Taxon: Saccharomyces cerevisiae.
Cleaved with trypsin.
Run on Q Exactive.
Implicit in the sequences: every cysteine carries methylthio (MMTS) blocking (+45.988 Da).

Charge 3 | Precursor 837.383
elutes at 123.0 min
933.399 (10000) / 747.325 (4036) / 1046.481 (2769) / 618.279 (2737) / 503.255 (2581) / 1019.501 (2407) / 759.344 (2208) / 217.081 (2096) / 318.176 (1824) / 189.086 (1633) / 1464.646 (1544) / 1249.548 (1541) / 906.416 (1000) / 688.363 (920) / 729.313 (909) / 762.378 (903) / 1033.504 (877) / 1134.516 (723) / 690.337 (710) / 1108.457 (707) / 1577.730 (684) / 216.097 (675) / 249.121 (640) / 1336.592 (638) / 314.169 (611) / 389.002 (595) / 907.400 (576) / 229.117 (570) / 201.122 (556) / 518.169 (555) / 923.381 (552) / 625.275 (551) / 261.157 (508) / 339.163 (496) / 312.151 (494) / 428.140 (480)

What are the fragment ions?
261.157 → y2+
318.176 → y3+
503.255 → y5+
618.279 → y6+
747.325 → y7+
933.399 → y8+
1046.481 → y9+
217.081 → b2+
518.169 → b5+
759.344 → b7+
906.416 → b8+
1019.501 → b9+
1134.516 → b10+
1249.548 → b11+
625.275 → b11++
1336.592 → b12+
1464.646 → b13+
1577.730 → b14+
729.313 → y7-H2O+
189.086 → a2+
201.122 → int. ID-CO
216.097 → int. SQ
229.117 → int. ID

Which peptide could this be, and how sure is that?
SEDGEKIFIDDSQIWEDGQGNK (0.99)